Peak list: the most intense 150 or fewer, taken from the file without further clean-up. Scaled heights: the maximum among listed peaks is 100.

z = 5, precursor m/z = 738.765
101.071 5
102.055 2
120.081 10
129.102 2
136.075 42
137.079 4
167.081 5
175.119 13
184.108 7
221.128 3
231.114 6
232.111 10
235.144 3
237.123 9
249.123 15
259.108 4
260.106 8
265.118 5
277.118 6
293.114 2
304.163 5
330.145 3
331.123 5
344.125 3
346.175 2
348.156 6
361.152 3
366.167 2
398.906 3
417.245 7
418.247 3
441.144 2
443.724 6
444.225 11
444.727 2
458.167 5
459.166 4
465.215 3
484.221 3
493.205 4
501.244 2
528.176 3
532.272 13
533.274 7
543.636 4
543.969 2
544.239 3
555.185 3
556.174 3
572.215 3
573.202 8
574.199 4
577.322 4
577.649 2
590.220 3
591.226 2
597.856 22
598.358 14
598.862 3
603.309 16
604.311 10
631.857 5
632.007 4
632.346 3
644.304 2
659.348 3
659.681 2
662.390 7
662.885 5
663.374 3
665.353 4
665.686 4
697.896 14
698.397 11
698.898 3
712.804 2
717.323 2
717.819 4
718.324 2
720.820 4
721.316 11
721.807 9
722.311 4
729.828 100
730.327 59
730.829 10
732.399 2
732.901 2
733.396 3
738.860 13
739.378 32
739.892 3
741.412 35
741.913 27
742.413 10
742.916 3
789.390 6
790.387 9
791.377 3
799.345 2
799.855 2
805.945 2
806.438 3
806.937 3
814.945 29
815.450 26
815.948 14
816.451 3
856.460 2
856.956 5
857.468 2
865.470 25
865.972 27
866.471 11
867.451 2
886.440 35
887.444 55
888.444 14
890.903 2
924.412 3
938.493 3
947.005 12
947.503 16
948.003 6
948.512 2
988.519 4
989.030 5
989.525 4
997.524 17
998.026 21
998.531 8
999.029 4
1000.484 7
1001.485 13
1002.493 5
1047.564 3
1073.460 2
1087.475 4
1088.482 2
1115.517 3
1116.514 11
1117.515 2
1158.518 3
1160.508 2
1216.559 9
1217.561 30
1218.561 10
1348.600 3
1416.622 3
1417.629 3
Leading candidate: EFAYESNHLSAGQYVTYTFSAEPSAIRPIRER
Match probability: 90%
Elemental formula: C165H245N45O52 | Calculated mass: 3688.7910 Da | Explained intensity: 43% | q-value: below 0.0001 | From protein: Small ribosomal subunit protein bS6 (rpsF, B2UL25) | Organism: Akkermansia muciniphila | Measured neutral mass: 3688.789 Da | Order not fixed by the main ion series: E1-F2, Y4-S6, N7-Q13, A21-E22, P23-R30
Explained peaks:
imm(Q) 101.071
a1 102.055
imm(F) 120.081
imm(Y) 136.075
imm(Y) 13C 137.079
y1 175.119
a2 249.123
b2-H2O 259.108
b2 277.118
y2 304.163
b3-H2O 330.145
internal ESN 331.123
b3 348.156
internal TYT 366.167
y10 3+ 398.906
b4-H2O 493.205
y14 3+ 543.636
y14 3+ 13C 543.969
y15 3+ 577.322
y10 2+ 597.856
y10 2+ 13C 598.358
y10 2+ 13C2 598.862
y17 3+ 665.353
y17 3+ 13C 665.686
y12 2+ 697.896
y12 2+ 13C 698.397
y12 2+ 13C2 698.898
b13 2+ 717.819
b13 2+ 13C 718.324
y13-H2O 2+ 732.399
y13-NH3 2+ 732.901
y13 2+ 741.412
y13 2+ 13C 741.913
y13 2+ 13C2 742.413
y13 2+ 13C3 742.916
b14 2+ 799.345
y14-H2O 2+ 805.945
y14-NH3 2+ 806.438
y14-NH3 2+ 13C 806.937
y14 2+ 814.945
y14 2+ 13C 815.450
y14 2+ 13C2 815.948
y14 2+ 13C3 816.451
y15-H2O 2+ 856.460
y15-NH3 2+ 856.956
y15 2+ 865.470
y15 2+ 13C 865.972
y15 2+ 13C2 866.471
b16-NH3 2+ 890.903
y16-NH3 2+ 938.493
y16 2+ 947.005
y16 2+ 13C 947.503
y16 2+ 13C2 948.003
y16 2+ 13C3 948.512
y26 3+ 988.519
y17 2+ 997.524
y17 2+ 13C 998.026
y17 2+ 13C2 998.531
y17 2+ 13C3 999.029
b9-H2O 1073.460
b10-H2O 1160.508
b13-H2O 1416.622
b13-H2O 13C 1417.629
Probably mixed in: QMTDNPWADIER, 2+, precursor 738.33. Ions: b2 260.106, b3 361.152, y3 417.245, y4 532.272, b5 590.220, y5 603.309, y6 789.390, y7 886.440, y8 1000.484, y9 1115.517, y10 1216.559

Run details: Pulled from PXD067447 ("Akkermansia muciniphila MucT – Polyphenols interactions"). In terms of species, the sample is from Akkermansia muciniphila ATCC BAA-835. For digestion, trypsin was used. The spectra come from Orbitrap Exploris 480, and fragmentation was by HCD.